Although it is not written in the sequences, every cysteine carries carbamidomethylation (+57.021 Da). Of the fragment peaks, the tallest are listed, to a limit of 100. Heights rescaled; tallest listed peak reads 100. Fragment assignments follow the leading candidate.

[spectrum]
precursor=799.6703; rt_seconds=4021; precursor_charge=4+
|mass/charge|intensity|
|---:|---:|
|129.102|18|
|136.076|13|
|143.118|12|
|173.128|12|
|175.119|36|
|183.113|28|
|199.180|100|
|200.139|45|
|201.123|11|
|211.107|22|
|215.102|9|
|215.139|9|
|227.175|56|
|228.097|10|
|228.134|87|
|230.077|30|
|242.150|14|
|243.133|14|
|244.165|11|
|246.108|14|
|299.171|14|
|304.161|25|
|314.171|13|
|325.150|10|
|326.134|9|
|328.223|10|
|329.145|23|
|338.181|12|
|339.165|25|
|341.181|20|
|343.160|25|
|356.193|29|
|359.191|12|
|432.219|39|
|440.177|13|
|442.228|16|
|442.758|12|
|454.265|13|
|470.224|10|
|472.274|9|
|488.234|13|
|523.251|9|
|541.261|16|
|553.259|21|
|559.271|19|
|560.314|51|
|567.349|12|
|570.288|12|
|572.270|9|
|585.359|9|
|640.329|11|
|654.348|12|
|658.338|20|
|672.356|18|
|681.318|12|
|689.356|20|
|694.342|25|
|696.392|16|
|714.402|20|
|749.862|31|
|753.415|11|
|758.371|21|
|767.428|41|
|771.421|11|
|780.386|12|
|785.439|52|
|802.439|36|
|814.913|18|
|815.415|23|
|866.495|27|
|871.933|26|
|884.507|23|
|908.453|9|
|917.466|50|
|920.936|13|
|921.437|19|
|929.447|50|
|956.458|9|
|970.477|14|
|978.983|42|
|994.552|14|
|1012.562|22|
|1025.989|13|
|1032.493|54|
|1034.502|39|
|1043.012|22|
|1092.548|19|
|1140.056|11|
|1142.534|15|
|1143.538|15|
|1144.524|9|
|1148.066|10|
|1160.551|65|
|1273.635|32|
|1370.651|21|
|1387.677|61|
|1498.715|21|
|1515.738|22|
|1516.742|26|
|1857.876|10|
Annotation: 175.119 y1 +R, 304.161 y2 +E, 432.219 y3 +Q, 560.314 y4 +K, 689.356 y5 +E, 802.439 y6 +L, 917.466 y7 +D, 1032.493 y8 +D, 1160.551 y9 +Q, 1273.635 y10 +L, 1387.677 y11 +N, 694.342 y11^2, 1515.738 y12 +Q, 758.371 y12^2, 814.913 y13^2 +L, 871.933 y14^2 +N, 1857.876 y15 +D, 929.447 y15^2, 978.983 y16^2 +V, 1043.012 y17^2 +Q, 1092.548 y18^2 +V, 227.175 b2 +LL, 328.223 b3 +T, 472.274 b5 +GS, 585.359 b6 +L, 714.402 b7 +E, 785.439 b8 +A, 884.507 b9 +V, 1012.562 b10 +Q, 1142.534 y9-18, 572.270 y9-17^2, 1370.651 y11-17, 1498.715 y12-17, 749.862 y12-17^2, 920.936 y15-17^2, 970.477 y16-17^2, 1034.502 y17-17^2, 1148.066 y19-17^2, 454.265 b5-18, 567.349 b6-18, 696.392 b7-18, 767.428 b8-18, 866.495 b9-18, 994.552 b10-18, 199.180 a2, 173.128 internal SL-28, 183.113 internal SL-18, 200.139 internal VQ-28, 201.123 internal SL, 215.102 internal VD, 215.139 internal LT, 228.097 internal TGS-18, 228.134 internal VQ, 230.077 internal DN, 242.150 internal LQ, 243.133 internal LE, 246.108 internal TGS, 299.171 internal AVQ, 314.171 internal LEA, 329.145 internal VDN, 343.160 internal QVD, 356.193 internal QVQ, 359.191 internal LTGS, 442.228 internal VQVD, 815.415 y13^2 iso1, 921.437 y15-17^2 iso1, 1143.538 y9-18 iso1, 1516.742 y12 iso1
Candidate: LLTGSLEAVQVQVDNLQNLQDDLEKQER (secure)
Elemental formula: C135H227N39O50; Monoisotopic mass: 3194.6419 Da; Share of listed intensity explained: 81%; Bond coverage: 25 of 27; Source protein: Nesprin-1 (SYNE1, Q8NF91); Species: Homo sapiens; Observed mass: 3194.652 Da; Residues the ladder does not order: G4-S5

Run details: Taxon: Homo sapiens. Cleavage enzyme: trypsin. The fragments were produced by HCD.